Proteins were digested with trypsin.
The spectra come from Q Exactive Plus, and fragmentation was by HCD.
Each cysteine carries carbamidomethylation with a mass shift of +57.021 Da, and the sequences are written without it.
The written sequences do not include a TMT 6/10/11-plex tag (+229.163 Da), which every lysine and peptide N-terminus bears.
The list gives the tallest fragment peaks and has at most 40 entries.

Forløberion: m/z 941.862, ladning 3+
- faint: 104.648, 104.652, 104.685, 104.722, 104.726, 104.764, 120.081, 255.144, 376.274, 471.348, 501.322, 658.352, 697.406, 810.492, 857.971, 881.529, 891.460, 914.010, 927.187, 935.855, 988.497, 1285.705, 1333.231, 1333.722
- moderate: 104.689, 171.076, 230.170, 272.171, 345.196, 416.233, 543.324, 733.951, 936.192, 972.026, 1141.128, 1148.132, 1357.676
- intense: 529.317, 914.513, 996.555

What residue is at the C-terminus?
Arginine (R).

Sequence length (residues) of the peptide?
It contains 22 residues.

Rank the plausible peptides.
DALPALAN(deam)LKPTCVLEDATVPR
Assignment confidence: high, 99%

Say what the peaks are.
cleaved tag 230.170, y2-NH3 255.144, y2 272.171, b1 345.196, b2 416.233, int(LK) 471.348, a3 501.322, b3 529.317, y5 543.324, y6 658.352, b5 697.406, b10++ 733.951, b6 810.492, y13++ 857.971, b7 881.529, y14++ 914.513, parent-H2O+++ 935.855, parent-NH3+++ 936.192, y15++ 972.026, b8 996.555, b17++ 1141.128, y19++ 1148.132, y12 1357.676

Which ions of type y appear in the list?
y2, y5, y6, y12, y13, y14, y15 and y19.